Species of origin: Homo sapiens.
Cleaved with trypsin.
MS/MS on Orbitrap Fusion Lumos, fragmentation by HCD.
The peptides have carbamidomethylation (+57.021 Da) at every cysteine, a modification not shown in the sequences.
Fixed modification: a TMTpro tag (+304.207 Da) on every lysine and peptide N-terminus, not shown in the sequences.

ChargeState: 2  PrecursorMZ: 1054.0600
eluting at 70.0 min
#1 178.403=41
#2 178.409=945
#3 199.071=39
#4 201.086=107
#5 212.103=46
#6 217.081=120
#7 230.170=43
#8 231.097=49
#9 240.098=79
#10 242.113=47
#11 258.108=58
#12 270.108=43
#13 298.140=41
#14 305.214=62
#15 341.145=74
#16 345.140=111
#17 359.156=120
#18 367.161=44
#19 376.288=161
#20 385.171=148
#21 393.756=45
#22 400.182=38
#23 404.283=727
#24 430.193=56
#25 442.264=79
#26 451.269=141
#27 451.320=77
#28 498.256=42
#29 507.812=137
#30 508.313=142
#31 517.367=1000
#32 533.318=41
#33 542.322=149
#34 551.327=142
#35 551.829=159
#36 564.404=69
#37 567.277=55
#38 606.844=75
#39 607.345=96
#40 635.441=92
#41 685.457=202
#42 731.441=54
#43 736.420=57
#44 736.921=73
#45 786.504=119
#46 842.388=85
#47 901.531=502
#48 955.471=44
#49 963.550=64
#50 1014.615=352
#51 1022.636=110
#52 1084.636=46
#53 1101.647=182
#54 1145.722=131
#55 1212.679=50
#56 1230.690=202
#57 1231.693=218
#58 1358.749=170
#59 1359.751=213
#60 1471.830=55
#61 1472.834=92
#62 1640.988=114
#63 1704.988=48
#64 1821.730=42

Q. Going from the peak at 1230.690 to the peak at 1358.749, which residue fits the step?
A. The spacing of 128.059 matches glutamine (Q), whose residue mass is 128.059.

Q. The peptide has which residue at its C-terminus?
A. Alanine [A].

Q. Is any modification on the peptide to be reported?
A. No, there is none to report.

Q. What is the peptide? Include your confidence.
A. VIPATDLSEQISTAGTEA
Posterior probability: 0.99

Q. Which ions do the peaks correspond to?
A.
- 517.367: b2
- 404.283: b1
- 901.531: b6
- 1014.615: b7
- 1231.693: b9+i
- 1359.751: b10+i
- 685.457: b4
- 1230.690: b9
- 1101.647: b8
- 1358.749: b10
- 376.288: a1
- 385.171: internal PATD
- 217.081: internal TD
- 359.156: y4-H2O
- 786.504: b5
- 345.140: internal SEQ
- 201.086: y2-H2O
- 1472.834: b11+i
- 240.098: internal EQ-H2O
- 305.214: intact tag
- 258.108: internal EQ
- 430.193: y5-H2O
- 1471.830: b11
- 1212.679: b9-H2O
- 231.097: internal TE
- 498.256: internal PATDL
- 199.071: internal TD-H2O